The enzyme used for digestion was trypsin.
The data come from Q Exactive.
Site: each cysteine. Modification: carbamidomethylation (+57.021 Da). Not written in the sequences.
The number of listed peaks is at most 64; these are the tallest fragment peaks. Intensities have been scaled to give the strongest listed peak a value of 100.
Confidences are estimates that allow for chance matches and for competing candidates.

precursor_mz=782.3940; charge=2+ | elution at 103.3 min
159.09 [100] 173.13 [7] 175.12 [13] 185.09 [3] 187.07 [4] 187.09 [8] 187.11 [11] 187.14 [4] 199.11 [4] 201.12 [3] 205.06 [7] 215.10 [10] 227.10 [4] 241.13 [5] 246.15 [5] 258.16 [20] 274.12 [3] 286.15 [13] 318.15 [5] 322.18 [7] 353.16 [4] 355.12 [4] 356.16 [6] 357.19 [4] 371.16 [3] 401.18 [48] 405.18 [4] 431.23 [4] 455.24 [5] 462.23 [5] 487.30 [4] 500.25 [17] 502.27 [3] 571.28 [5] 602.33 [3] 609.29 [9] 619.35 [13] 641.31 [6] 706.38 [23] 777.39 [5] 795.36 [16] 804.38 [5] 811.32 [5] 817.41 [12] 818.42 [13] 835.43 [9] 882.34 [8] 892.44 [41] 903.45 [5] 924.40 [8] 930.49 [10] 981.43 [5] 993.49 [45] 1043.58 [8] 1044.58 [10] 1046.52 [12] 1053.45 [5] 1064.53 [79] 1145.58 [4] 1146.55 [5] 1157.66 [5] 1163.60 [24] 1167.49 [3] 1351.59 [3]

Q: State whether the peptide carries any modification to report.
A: No modification to report.

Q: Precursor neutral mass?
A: The calculation (m/z − 1.00728) × 2 returns 1562.773 Da.

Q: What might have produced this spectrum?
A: DVWVATGESPTVFR
Match confidence: very high
Alternatives: nothing close

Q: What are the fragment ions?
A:
imm. W: 159.09
internal TV-28: 173.13
y1: 175.12
internal SP: 185.09
internal GE: 187.07
a2: 187.11
internal PT: 199.11
internal TV: 201.12
b2: 215.10
internal VW-28: 258.16
internal VW: 286.15
y2: 322.18
internal WVA: 357.19
b3: 401.18
b4: 500.25
b5: 571.28
y5-17: 602.33
y5: 619.35
y6: 706.38
y7-18: 817.41
y7-18+i: 818.42
y7: 835.43
y8: 892.44
y9: 993.49
y10-18: 1046.52
y10: 1064.53
y11-18: 1145.58
y11: 1163.60
Likely co-fragmented peptide: AFVHWYVGEGM[Oxidation]EEGEFSEAR/3 at m/z 782.67, with y2 246.15, b4 455.24, y4 462.23, y5 609.29, b5 641.31, y7 795.36, b6 804.38, b7 903.45, y8 924.40, y9 1053.45